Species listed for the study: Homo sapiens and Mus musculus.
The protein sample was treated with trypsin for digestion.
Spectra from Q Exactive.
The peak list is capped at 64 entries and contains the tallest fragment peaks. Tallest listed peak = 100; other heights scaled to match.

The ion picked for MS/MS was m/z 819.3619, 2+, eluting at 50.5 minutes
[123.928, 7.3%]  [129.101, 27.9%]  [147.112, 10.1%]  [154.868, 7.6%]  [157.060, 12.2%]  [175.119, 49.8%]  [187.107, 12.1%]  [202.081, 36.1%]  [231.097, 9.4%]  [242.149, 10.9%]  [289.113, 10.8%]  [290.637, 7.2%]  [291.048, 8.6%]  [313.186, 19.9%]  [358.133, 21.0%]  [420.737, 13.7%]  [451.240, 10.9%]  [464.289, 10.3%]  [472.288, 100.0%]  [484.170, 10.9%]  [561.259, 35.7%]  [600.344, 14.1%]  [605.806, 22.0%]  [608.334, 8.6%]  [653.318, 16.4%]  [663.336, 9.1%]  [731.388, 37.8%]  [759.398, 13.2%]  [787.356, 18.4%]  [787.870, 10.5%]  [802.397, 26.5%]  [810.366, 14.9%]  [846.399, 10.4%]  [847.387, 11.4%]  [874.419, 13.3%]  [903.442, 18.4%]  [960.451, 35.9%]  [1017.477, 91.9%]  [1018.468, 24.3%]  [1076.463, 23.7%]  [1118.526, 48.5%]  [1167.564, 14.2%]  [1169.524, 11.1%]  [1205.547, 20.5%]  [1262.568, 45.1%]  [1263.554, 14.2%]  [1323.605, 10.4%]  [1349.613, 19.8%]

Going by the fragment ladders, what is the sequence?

Precursor: m/z 819.3619; charge: 2+; neutral mass: 1636.709 Da.

We read the y series from the C-terminus, starting from water plus a proton (19.018):
y1 175.119: +156.101 = R
y(n) 472.288: +297.169 = an unresolved gap
y(n) 600.344: +128.056 = Q
y(n) 731.388: +131.044 = M
y(n) 846.399: +115.011 = D
y(n) 960.451: +114.052 = possibly N, or G + G
y(n) 1017.477: +57.026 = G
y(n) 1118.526: +101.049 = T
y(n) 1205.547: +87.021 = S
y(n) 1262.568: +57.021 = G
y(n) 1349.613: +87.045 = S
End of the y ladder to MH+: 288.10 = an unresolved gap

Reading the b ions from the N-terminus, with a proton (1.007) as the start:
b2 202.081: +201.074 = a gap (could be N + S, in either order)
b3 289.113: +87.032 = S

What the steps support is <201.074>SSGSTG<114.052>DMQ<297.169>R; they leave the rest open.

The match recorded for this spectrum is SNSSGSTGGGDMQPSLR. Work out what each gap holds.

201.074 Da is SN, whose residues add up to 201.075.
114.052 Da is GG, whose residues add up to 114.043.
297.169 Da is PSL, whose residues add up to 297.169.
Its calculated mass is 1636.711 Da, and the precursor gives 1636.709.

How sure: 99%
Interpreted peaks:
| m/z | ion |
|---|---|
| 472.288 | y(4) |
| 1017.477 | y(10) |
| 175.119 | y(1) |
| 1118.526 | y(11) |
| 1262.568 | y(13) |
| 731.388 | y(6) |
| 202.081 | b(2) |
| 960.451 | y(9) |
| 358.133 | b(4)-H2O |
| 1205.547 | y(12) |
| 1349.613 | y(14) |
| 903.442 | y(8) |
| 810.366 | precursor-H2O++ |
| 600.344 | y(5) |
| 289.113 | b(3) |
| 846.399 | y(7) |